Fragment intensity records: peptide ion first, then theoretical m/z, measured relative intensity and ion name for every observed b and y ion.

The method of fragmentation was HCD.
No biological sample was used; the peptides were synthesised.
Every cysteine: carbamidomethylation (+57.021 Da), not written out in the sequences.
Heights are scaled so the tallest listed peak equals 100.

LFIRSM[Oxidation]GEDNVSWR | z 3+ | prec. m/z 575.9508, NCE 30
175.119 10 y1
261.160 23 b2
361.198 7 y2
448.230 49 y3
475.742 2 b8²⁺
530.345 4 b4
533.255 6 b9²⁺
547.299 15 y4
590.277 1 b10²⁺
639.811 3 b11²⁺
661.342 22 y5
676.804 12 y11²⁺
733.346 100 y12²⁺
764.412 4 b6
776.367 20 b13²⁺
776.369 20 y6
806.880 57 y13²⁺
821.434 2 b7
905.411 2 y7
950.476 3 b8
962.433 9 y8
1065.503 5 b9
1179.546 7 b10

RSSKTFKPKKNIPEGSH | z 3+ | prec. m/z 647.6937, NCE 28
156.077 95 y1
243.109 14 y2
300.130 26 y3
418.243 48 b7²⁺
441.227 5 y8²⁺
466.769 12 b8²⁺
526.226 61 y5
530.817 30 b9²⁺
553.801 62 y10²⁺
560.315 4 b5
594.864 39 b10²⁺
617.849 6 y11²⁺
639.310 10 y6
651.886 12 b11²⁺
707.383 9 b6
708.428 77 b12²⁺
753.353 20 y7
821.475 29 b14²⁺
835.478 54 b7
849.986 15 b15²⁺
881.448 18 y8
893.502 100 b16²⁺
1009.543 5 y9
1106.595 23 y10

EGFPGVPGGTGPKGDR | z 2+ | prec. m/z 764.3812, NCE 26
175.119 3 y1
187.071 3 b2
334.140 3 b3
347.167 2 y3
431.193 1 b4
471.244 16 y10²⁺
488.214 4 b5
520.778 2 y11²⁺
549.289 1 y12²⁺
587.282 27 b6
597.815 72 y13²⁺
629.337 2 y6
671.349 6 y14²⁺
684.335 1 b7
699.860 3 y15²⁺
730.384 1 y7
787.406 1 y8
844.427 2 y9
899.426 1 b10
941.480 100 y10
956.447 1 b11
1040.548 2 y11
1097.570 4 y12
1194.623 9 y13
1353.643 1 b15